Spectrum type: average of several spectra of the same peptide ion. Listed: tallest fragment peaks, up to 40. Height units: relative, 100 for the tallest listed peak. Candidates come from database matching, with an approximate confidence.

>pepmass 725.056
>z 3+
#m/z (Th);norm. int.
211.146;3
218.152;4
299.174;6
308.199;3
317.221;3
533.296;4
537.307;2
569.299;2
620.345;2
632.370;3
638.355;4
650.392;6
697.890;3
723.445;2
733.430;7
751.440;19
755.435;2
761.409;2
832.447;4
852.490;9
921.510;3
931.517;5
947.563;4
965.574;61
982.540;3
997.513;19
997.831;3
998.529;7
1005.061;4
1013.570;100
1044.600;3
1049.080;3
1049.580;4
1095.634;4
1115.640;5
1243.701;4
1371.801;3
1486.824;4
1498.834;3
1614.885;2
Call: M(ox)ALNLQDKQAIVAEVSEVAK
Confidence: 0.99
Modified residues: oxidation on M1
Molecular formula: C93H161N25O32S
Calculated mass: 2172.1460 Da
Explained intensity: 46%
From protein: Large ribosomal subunit protein uL10 (rplJ, P0A7J3)
Location: 1-20
Order not fixed by the main ion series: A2-L3, N4-L5, S16-E17, A19-K20
Explained peaks:
218.15,y2
299.17,int ALN
317.22,y3
533.30,y5
632.37,y6
761.41,y7
832.45,y8
921.51,y17++
931.52,y9
1013.57,y19++
1044.60,y10
1115.64,y11
1243.70,y12
1371.80,y13
1486.82,y14
1614.89,y15

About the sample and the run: Sample source (organism): Escherichia coli. Fragmentation | HCD.